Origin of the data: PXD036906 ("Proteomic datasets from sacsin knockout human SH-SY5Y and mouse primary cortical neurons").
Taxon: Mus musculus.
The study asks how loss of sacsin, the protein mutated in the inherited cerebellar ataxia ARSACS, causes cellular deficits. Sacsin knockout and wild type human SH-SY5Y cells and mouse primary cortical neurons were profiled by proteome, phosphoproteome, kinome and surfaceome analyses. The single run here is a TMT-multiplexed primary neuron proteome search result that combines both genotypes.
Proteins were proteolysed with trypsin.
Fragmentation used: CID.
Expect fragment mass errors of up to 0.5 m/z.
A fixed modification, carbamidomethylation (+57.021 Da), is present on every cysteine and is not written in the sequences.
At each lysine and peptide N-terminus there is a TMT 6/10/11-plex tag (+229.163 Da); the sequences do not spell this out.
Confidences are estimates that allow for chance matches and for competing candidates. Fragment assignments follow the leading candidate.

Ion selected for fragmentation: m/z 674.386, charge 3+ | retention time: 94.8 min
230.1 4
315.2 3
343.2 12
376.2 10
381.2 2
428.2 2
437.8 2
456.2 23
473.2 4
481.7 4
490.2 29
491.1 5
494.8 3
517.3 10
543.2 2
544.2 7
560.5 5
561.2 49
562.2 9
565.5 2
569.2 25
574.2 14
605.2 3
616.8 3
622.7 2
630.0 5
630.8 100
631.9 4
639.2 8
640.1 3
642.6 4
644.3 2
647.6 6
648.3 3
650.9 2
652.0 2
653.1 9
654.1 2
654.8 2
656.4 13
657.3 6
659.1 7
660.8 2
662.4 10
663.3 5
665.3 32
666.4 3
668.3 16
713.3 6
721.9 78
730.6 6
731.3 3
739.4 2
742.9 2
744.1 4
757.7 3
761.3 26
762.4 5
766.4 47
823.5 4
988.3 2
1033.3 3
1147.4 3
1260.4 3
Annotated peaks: 376.2 y1 | 381.2 y5^2 | 437.8 y6^2 | 473.2 y2-NH3 | 490.2 y2 | 491.1 y2 13C | 494.8 y7^2 | 517.3 b7^2 | 544.2 y3-NH3 | 561.2 y3 | 562.2 y3 13C | 574.2 b8^2 | 605.2 b3 | 630.8 b9^2 | 644.3 y10^2 | 656.4 y4-H2O | 657.3 y4-H2O 13C | 665.3 b10-H2O^2 | 668.3 p-H2O^3 | 721.9 b11-H2O^2 | 761.3 y5 | 762.4 y5 13C | 766.4 b12^2 | 823.5 b13^2 | 1033.3 b7 | 1147.4 b8 | 1260.4 b9
Rank 1: YLVENNANISIANK
Reliability: almost certain
Molecular formula: C84[13C]8H151N21[15N]2O27; Theoretical neutral mass: 2020.1359 Da; Matched intensity: 72%; Bonds covered: 8 of 13; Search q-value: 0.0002; Protein match: Protein fem-1 homolog B (Fem1b, Q9Z2G0); Taxon: Mus musculus; Order not shown by the fragments: Y1-V3, N5-A7, S10-I11